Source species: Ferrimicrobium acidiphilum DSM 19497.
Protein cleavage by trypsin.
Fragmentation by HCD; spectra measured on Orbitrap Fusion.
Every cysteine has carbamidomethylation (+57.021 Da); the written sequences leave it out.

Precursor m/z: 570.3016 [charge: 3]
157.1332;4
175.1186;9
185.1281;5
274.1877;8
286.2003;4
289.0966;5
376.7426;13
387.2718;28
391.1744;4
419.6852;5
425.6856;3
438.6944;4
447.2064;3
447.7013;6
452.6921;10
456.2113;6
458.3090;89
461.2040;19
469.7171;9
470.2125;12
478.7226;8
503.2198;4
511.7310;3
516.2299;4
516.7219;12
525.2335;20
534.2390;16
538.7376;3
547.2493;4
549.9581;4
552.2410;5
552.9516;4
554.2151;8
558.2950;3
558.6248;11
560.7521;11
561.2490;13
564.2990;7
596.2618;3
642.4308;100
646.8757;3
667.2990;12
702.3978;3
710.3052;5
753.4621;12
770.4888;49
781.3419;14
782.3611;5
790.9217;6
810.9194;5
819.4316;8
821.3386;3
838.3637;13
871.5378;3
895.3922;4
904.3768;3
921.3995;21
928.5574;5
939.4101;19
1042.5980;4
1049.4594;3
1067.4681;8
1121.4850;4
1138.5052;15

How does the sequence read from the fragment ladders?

Precursor neutral mass is 1707.883 Da (m/z 570.3016, charge state 3+).

y series, reading in from the C-terminus, initial value water plus a proton (19.018):
y1 175.1186: +156.1008 = R
y2 274.1877: +99.0691 = V
y3 387.2718: +113.0841 = L/I
y4 458.3090: +71.0372 = A
y6 642.4308: +184.1218 = a gap, perhaps A + L/I
y7 770.4888: +128.0580 = Q
y8 871.5378: +101.0490 = T
y9 928.5574: +57.0196 = G
y10 1042.5980: +114.0406 = N
End of the y ladder to MH+: 666.29 = a gap that this step does not resolve

b series read N-terminus first; origin at a proton (1.007):
b ion 289.0966: +288.0893 = a gap, perhaps C(+57.02) + Q
b ion 554.2151: +265.1185 = a gap, perhaps H + Q
b ion 667.2990: +113.0839 = L/I
b ion 781.3419: +114.0429 = N
b ion 838.3637: +57.0218 = G
b ion 939.4101: +101.0464 = T
b ion 1067.4681: +128.0580 = Q
b ion 1138.5052: +71.0371 = A

From b 1138.5052, y 458.3090 and the neutral mass: 113.08 = L/I

From these steps alone: [288.0893 Da][265.1185 Da]LNGTQALALVR. Any L could be I.

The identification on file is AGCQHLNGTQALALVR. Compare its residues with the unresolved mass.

288.0893 Da is AGC[Carbamidomethyl], whose residues add up to 288.089.
265.1185 Da is QH, whose residues add up to 265.117.
Whole peptide: calculated 1707.884 Da, measured 1707.883.

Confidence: firm, 99%
Identified fragments: 157.1332 -> int AL-CO; 175.1186 -> y1; 185.1281 -> int AL; 274.1877 -> y2; 286.2003 -> y5++; 289.0966 -> b3; 387.2718 -> y3; 391.1744 -> b7++; 419.6852 -> b8++; 458.3090 -> y4; 461.2040 -> b9-H2O++; 470.2125 -> b9++; 525.2335 -> b10-H2O++; 534.2390 -> b10++; 554.2151 -> b5; 560.7521 -> b11-H2O++; 561.2490 -> b11-NH3++; 564.2990 -> p-H2O+++; 642.4308 -> y6; 646.8757 -> y12++; 667.2990 -> b6; 702.3978 -> y13-NH3++; 753.4621 -> y7-NH3; 770.4888 -> y7; 781.3419 -> b7; 790.9217 -> y14++; 810.9194 -> y15-NH3++; 819.4316 -> y15++; 821.3386 -> b8-NH3; 838.3637 -> b8; 871.5378 -> y8; 921.3995 -> b9-H2O; 928.5574 -> y9; 939.4101 -> b9; 1042.5980 -> y10; 1049.4594 -> b10-H2O; 1067.4681 -> b10; 1121.4850 -> b11-NH3; 1138.5052 -> b11